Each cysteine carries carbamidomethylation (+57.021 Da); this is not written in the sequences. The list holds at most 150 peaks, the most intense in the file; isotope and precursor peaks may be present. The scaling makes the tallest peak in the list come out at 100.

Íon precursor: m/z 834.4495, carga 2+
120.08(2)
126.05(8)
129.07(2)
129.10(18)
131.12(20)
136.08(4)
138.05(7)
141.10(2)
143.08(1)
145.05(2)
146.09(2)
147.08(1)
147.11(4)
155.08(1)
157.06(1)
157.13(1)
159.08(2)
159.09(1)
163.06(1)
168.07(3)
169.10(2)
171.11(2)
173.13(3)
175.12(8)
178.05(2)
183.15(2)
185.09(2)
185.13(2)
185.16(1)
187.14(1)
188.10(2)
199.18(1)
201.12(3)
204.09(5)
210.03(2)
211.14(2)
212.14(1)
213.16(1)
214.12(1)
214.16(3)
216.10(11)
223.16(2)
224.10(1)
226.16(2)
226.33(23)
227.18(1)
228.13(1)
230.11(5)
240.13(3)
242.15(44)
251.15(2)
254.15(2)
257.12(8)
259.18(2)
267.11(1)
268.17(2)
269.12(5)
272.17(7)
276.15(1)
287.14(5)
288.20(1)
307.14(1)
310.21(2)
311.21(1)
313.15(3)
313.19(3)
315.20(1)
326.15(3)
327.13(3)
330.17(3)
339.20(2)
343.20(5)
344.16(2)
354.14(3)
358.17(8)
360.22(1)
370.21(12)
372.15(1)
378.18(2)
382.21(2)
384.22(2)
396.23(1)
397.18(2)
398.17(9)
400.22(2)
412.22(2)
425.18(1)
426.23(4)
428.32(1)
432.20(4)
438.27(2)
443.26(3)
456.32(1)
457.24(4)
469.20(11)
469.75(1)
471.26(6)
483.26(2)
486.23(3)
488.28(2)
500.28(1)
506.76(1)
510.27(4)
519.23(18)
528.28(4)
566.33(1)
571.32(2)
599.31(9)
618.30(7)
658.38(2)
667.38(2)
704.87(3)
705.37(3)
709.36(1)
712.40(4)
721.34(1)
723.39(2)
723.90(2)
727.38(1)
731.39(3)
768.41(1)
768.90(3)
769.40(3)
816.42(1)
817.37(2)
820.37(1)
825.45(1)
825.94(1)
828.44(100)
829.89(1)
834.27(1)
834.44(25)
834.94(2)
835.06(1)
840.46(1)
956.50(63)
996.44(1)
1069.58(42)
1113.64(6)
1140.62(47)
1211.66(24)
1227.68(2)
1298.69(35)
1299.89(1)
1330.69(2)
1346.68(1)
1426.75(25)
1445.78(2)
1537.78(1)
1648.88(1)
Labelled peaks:
175.12 y1
272.17 y2
432.20 y3
519.23 y4
618.30 y5
731.39 y6
828.44 y7
956.50 y8
1069.58 y9
1140.62 y10
1211.66 y11
1298.69 y12
1426.75 y13
242.15 b2
370.21 b3
457.24 b4
528.28 b5
599.31 b6
712.40 b7
840.46 b8
469.75 y8-H2O^2+
704.87 y13-H2O^2+
1537.78 y14-NH3
768.90 y14-H2O^2+
510.27 b5-H2O
214.16 a2
500.28 a5
571.32 a6
825.45 prec-H2O^2+
834.44 prec^2+
143.08 internal AA
157.13 internal AI-CO
159.08 internal SA
183.15 internal PL-CO
185.13 internal AI
185.16 internal LV-CO
188.10 internal QS-CO
211.14 internal PL
213.16 internal LV
216.10 internal QS
230.11 internal SAA
257.12 internal QQ
269.12 internal QSA-H2O
287.14 internal QSA
310.21 internal PLV
313.19 internal AIQ
326.15 internal QQS-H2O
339.20 internal IQP
343.20 internal SAAI
344.16 internal QQS
358.17 internal QSAA
384.22 internal AAIQ
438.27 internal QPLV
705.37 y13-H2O^2+ 13C
769.40 y14-H2O^2+ 13C
834.94 prec^2+ 13C
Best candidate: LQQSAAIQPLVSCPR [near certain, 99%]
Theoretical neutral mass: 1666.8825 Da
Share of listed intensity explained: 70%
Source protein: Geranylgeranyl transferase type-2 subunit alpha (Rabggta, Q08602)
Organism: Rattus norvegicus
Precursor neutral mass: 1666.884 Da
Residues the ladder does not order: L1-Q2

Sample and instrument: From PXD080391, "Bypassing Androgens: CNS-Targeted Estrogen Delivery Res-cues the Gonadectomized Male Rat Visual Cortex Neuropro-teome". The sample material stems from Rattus norvegicus. Recorded for this sample: strain: Brown Norway; material: visual cortex; treatment: orchiectomy. Proteins were digested with trypsin. Instrument = Orbitrap Exploris 480.